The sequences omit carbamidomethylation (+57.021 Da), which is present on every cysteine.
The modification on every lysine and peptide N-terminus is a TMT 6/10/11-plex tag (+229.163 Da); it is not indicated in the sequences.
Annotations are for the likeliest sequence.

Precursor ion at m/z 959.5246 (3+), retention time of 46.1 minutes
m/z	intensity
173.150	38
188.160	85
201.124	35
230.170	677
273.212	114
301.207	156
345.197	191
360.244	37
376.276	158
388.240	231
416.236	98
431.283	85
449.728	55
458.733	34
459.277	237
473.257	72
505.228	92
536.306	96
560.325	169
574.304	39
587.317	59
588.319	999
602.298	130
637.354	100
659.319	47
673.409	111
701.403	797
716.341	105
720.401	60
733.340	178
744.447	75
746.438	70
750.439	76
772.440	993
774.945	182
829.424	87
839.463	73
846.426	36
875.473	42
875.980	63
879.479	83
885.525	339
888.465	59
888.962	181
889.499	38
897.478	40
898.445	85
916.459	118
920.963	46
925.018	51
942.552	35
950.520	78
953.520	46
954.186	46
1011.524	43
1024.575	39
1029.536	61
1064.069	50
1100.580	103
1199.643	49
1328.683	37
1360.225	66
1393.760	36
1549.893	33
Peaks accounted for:
376.276	y1
536.306	y2
637.354	y3
750.439	y4
879.479	y5
950.520	y6
746.438	y9^2+
774.945	y10^2+
839.463	y11^2+
1024.575	y15^2+
345.197	b1
416.236	b2
473.257	b3
602.298	b4
659.319	b5
716.341	b6
829.424	b7
916.459	b8
1029.536	b9
1100.580	b10
1199.643	b11
1328.683	b12
1064.069	b18^2+
898.445	b8-18
1011.524	b9-18
388.240	a2
574.304	a4
888.465	a8
953.520	precursor-18^3+
230.170	cleaved tag
Top hit: DAGEGGLSLAVEGPSKAEITCK
Conf.: 99%
Runners-up: none in contention
Modified residues: only the fixed ones
Calculated mass: 2875.5570 Da
Explained intensity: 38%
Bonds covered: 19 of 21
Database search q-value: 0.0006
Protein: Filamin-C (Flnc, Q8VHX6)
Order not shown by the fragments: P14-K16

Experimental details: Sample source (organism): Mus musculus. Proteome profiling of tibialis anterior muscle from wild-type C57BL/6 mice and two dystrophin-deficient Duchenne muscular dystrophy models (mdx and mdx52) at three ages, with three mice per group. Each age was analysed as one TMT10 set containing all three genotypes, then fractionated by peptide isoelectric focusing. Protease for the digest: trypsin. The mass spectrometer used was Q Exactive, with HCD as the fragmentation method.